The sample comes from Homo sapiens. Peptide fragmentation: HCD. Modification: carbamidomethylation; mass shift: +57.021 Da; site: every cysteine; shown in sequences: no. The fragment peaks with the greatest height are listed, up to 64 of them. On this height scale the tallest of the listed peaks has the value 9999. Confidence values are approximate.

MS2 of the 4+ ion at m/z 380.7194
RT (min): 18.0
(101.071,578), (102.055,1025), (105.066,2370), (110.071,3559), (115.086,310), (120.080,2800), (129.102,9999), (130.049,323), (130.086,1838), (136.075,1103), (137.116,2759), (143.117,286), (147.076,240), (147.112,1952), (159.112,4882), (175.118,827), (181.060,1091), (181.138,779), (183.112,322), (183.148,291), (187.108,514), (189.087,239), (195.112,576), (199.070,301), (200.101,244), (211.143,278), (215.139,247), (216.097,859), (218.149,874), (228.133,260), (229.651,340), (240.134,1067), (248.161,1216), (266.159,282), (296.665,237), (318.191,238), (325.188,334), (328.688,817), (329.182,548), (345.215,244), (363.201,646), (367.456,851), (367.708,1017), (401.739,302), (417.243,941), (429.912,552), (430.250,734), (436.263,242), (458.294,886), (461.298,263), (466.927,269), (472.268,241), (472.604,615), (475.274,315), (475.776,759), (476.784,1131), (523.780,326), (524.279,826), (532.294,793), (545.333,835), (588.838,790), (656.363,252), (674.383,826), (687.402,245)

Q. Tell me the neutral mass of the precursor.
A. The expression (m/z − 1.00728) × 4 evaluates to 1518.848 Da.

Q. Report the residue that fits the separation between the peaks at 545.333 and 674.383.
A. A gap of 129.050 fits glutamate (E), residue mass 129.043.

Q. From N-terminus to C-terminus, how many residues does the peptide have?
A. 13 residues in total.

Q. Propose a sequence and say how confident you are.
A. SQKLNFKEKAQAK (0.99)

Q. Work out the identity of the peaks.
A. 147.11 [y(1)], 218.15 [y(2)], 417.24 [y(4)], 545.33 [y(5)], 674.38 [y(6)], 401.74 [y(7)++], 475.27 [y(8)++], 532.29 [y(9)++], 588.84 [y(10)++], 216.10 [b(2)], 129.10 [y(1)-H2O], 130.09 [y(1)-NH3], 329.18 [y(3)-NH3], 656.36 [y(6)-H2O], 328.69 [y(6)-H2O++], 523.78 [y(9)-NH3++], 199.07 [b(2)-NH3], 101.07 [imm. Q], 102.06 [imm. E], 120.08 [imm. F]